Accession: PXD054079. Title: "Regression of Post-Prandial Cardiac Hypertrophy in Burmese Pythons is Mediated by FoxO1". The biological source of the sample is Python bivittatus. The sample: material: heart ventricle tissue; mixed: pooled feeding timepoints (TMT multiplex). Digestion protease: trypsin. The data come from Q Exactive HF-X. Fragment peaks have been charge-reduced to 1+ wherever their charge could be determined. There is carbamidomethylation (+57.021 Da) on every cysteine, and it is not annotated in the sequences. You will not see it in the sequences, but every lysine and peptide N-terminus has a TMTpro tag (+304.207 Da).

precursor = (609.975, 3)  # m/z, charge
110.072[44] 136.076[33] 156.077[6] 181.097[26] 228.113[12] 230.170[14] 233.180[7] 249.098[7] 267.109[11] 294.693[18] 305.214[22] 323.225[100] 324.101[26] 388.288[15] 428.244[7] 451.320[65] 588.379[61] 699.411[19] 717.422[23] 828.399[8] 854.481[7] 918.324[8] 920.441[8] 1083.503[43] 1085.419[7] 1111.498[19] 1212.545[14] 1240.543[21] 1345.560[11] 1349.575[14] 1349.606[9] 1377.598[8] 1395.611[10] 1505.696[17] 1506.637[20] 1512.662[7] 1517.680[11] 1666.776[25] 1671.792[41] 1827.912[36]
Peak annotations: y1 at 451.320, y2 at 588.379, y2++ at 294.693, y3 at 717.422, y4 at 854.481, b6 at 1111.498, b7 at 1240.543, b8 at 1377.598, y3-H2O at 699.411, a6 at 1083.503, a7 at 1212.545, a8 at 1349.606, p at 1827.912, immonium H at 110.072, immonium Y at 136.076, cleaved tag at 305.214
Best hit: YCVSCHEHK
ID confidence: 0.98
Also possible: none in contention
Mods: only the fixed ones | Elemental formula: C66[13C]14H124N18[15N]4O22S2 | Calculated mass: 1826.9053 Da | Matched intensity: 51% | Backbone bonds with an ion: 4 of 8 | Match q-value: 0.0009 | From protein: Four and a half LIM domains protein 1 (FHL1, A0A9F2NR56) | Position in protein: 165-173 | Protein's organism: Python bivittatus | Measured neutral mass: 1826.903 Da | Residues the ladder does not order: Y1-C5